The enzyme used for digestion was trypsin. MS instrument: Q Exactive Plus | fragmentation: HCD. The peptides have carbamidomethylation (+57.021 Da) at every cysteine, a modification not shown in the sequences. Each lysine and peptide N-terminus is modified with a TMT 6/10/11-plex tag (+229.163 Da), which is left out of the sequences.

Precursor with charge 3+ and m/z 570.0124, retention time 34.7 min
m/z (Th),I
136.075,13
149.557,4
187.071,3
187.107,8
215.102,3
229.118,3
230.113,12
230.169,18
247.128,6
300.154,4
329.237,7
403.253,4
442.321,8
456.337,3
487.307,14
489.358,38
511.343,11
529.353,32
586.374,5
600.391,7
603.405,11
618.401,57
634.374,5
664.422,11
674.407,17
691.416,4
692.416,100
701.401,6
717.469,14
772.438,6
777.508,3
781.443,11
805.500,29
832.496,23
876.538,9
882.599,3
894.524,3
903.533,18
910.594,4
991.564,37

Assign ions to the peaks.
Imm-Y at 136.075, int(AD) at 187.071, int(DV-CO) at 187.107, int(DV) at 215.102, int(VE) at 229.118, whole tag at 230.169, int(IAD) at 300.154, b1 at 329.237, b2 at 442.321, int(EK) at 487.307, y2 at 489.358, b3-H2O at 511.343, b3 at 529.353, int(VEK) at 586.374, y3-H2O at 600.391, y3 at 618.401, a4 at 664.422, b4-H2O at 674.407, b4 at 692.416, int(DVEK) at 701.401, y4 at 717.469, a5 at 777.508, b5 at 805.500, y5 at 832.496, b6 at 876.538, y6 at 903.533, b7 at 991.564

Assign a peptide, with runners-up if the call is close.
VLSYIADVEKL
Match probability: 99%

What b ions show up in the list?
b1, b2, b3, b4, b5, b6 and b7.

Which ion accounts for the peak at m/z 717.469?
m/z 717.469 is assigned as y4, that is, the last 4 residues (VEKL), charge 1+.

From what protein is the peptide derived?
Hydrolase-like protein (CTHT_0039780, G0S4D4, Chaetomium thermophilum), residues 341 to 351.